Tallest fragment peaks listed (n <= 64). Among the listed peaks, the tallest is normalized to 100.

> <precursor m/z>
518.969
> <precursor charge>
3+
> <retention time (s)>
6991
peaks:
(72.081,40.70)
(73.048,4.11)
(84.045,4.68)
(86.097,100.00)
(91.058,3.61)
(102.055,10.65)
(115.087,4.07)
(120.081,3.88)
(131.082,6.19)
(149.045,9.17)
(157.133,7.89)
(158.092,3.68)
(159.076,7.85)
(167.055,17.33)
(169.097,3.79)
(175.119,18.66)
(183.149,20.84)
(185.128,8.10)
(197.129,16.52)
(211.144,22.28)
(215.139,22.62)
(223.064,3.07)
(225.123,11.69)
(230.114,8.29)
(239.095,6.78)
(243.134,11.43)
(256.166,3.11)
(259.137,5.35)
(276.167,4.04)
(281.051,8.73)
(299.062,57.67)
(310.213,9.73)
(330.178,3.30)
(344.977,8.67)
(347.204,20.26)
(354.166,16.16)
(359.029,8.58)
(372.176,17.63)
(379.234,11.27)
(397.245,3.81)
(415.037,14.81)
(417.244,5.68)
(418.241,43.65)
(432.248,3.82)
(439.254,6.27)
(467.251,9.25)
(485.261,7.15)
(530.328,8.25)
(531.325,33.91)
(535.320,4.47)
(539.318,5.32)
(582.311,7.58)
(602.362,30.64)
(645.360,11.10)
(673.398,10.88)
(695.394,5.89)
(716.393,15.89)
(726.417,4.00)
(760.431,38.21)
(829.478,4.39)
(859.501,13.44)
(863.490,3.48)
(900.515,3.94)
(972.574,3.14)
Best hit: EIEIPLVSAALAATR at M+1
Probability correct: 0.90
Mods: none | Molecular formula: C69H120N18O22 | Theoretical neutral mass: 1552.8825 Da | Intensity explained: 71% | Backbone bonds with an ion: 13 of 14 | Observed mass: 1553.885 Da (M+1 peak)
Fragment annotation: 72.081 is imm. V | 84.045 is imm. E-H2O | 86.097 is imm. L/I | 102.055 is a1 | 131.082 is int(SA-CO) | 157.133 is int(AL-CO) | 158.092 is y1-NH3 | 159.076 is int(SA) | 175.119 is y1 | 183.149 is int(IP-CO) | 185.128 is int(AL) | 211.144 is int(IP) | 215.139 is a2 | 225.123 is b2-H2O | 230.114 is int(SAA) | 243.134 is b2 | 256.166 is int(AAL) | 259.137 is y2-NH3 | 276.167 is y2 | 310.213 is int(PLV) | 330.178 is y3-NH3 | 347.204 is y3 | 354.166 is b3-H2O | 372.176 is b3 | 397.245 is int(PLVS) | 418.241 is y4 | 467.251 is b4-H2O | 485.261 is b4 | 531.325 is y5 | 535.320 is y11^2 | 539.318 is int(PLVSAA) | 582.311 is b5 | 602.362 is y6 | 673.398 is y7 | 695.394 is b6 | 760.431 is y8 | 859.501 is y9 | 863.490 is b8-H2O | 972.574 is y10

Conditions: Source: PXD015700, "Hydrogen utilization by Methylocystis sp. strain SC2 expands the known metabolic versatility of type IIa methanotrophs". The sample under study is from Methylocystis hydrogenophila. Recorded for this sample: strain: SC2; material: cells. Digest: trypsin. Instrument = Q Exactive.